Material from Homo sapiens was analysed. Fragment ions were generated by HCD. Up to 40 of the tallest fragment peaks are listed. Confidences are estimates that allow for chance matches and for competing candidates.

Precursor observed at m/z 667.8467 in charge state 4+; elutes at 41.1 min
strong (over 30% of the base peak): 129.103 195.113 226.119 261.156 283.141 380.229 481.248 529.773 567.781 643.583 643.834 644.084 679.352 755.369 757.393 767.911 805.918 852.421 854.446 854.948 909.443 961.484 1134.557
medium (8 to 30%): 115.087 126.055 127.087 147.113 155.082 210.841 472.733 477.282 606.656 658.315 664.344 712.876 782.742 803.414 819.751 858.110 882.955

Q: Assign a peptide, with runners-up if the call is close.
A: PPQGGNKPQGPPPPGKPQGPPPQGDNK
How sure: confident

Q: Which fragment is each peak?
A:
147.113 → y1
261.156 → y2
658.315 → y6
755.369 → y7
852.421 → y8
909.443 → y9
1134.557 → y11
567.781 → y11^2
757.393 → y15^2
805.918 → y16^2
854.446 → y17^2
882.955 → y18^2
782.742 → y24^3
643.583 → y26^4
195.113 → b2
679.352 → b7
961.484 → b10
481.248 → b10^2
529.773 → b11^2
767.911 → b16^2
803.414 → b25^3
129.103 → y1-H2O
472.733 → b10-NH3^2
127.087 → internal-GP-CO
155.082 → internal-GP
226.119 → internal-PQ
283.141 → internal-PQG
380.229 → internal-PPGK
477.282 → internal-PPPGK
643.834 → y26^4 13C
644.084 → y26^4 13C2
854.948 → y17^2 13C